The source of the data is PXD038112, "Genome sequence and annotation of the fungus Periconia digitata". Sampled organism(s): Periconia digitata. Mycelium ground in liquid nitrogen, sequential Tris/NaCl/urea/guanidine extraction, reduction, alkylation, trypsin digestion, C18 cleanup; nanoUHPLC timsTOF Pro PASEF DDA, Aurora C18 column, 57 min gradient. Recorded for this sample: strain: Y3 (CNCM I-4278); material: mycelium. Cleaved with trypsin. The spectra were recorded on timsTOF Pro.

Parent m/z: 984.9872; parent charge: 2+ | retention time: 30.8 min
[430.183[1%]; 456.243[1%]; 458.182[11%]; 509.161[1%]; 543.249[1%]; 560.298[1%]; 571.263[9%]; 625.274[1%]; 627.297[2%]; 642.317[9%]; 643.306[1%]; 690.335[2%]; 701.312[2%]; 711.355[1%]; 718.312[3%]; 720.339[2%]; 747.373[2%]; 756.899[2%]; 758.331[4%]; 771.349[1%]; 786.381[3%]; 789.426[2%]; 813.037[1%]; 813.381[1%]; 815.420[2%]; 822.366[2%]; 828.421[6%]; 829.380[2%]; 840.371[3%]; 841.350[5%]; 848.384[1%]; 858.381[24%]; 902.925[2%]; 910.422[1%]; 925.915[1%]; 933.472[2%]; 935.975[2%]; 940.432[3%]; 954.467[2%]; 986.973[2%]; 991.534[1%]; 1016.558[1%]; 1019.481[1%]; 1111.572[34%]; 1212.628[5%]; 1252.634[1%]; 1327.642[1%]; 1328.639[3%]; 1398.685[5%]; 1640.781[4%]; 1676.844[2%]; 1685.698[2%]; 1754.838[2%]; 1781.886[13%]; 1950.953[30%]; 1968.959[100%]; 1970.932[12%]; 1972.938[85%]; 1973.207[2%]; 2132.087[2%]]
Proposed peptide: DVNEIADTPPGAVEDAVTR
Reliability: very likely
Molecular formula: C82H133N23O33
Calculated mass: 1967.9436 Da
Mass error: +8.2 ppm
Explained intensity: 27%
Backbone bonds with an ion: 8 of 18
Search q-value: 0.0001
Organism: Periconia digitata
Precursor neutral mass: 1967.960 Da
Residues whose order the peaks leave open: D1-V2, P9-V13, E14-R19
Marked peaks: 456.243 [VNEI internal]; 458.182 [b4]; 571.263 [b5]; 625.274 [b6-NH3]; 642.317 [b6]; 690.335 [y6]; 747.373 [y15-H2O++]; 840.371 [b8-H2O]; 841.350 [b8-NH3]; 858.381 [b8]; 1111.572 [y11]; 1212.628 [y12]; 1327.642 [y13]; 1398.685 [y14]; 1640.781 [y16]; 1754.838 [y17]